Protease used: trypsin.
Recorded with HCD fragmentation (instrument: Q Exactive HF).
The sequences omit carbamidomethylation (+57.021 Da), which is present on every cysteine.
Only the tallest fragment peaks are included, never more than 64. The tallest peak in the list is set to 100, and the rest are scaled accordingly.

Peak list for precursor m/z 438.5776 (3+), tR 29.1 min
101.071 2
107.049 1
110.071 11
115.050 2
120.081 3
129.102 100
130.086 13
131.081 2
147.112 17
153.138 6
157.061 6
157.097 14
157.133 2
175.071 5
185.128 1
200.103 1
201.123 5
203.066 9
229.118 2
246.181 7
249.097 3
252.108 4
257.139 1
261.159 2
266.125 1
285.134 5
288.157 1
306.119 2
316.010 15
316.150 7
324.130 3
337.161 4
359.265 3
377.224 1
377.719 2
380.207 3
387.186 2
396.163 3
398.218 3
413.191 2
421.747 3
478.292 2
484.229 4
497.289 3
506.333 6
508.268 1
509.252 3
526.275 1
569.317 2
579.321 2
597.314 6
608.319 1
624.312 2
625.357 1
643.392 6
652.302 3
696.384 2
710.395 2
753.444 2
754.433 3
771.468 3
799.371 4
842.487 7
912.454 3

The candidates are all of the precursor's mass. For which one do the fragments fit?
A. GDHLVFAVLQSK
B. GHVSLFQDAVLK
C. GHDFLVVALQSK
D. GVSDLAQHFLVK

Chosen: D (GVSDLAQHFLVK). Tally of matched b and y ions: 1 for A, 2 for B, 1 for C and 10 for D.

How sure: near certain
Peak identities:
101.071	immonium Q
110.071	immonium H
120.081	immonium F
129.102	a2
130.086	y1-NH3
147.112	y1
157.097	b2
157.133	int(LA-CO)
175.071	int(SD-CO)
185.128	int(LA)
200.103	int(AQ)
201.123	int(DL-CO)
203.066	int(SD)
229.118	int(DL)
246.181	y2
257.139	int(HF-CO)
261.159	int(FL)
266.125	int(QH)
285.134	int(HF)
316.150	int(SDL)
337.161	int(AQH)
359.265	y3
377.719	y6-NH3^2+
387.186	int(SDLA)
398.218	int(HFL)
413.191	int(QHF)
421.747	y7^2+
478.292	y8^2+
484.229	int(AQHF)
497.289	int(HFLV)
506.333	y4
526.275	int(QHFL)
579.321	y10^2+
643.392	y5
842.487	y7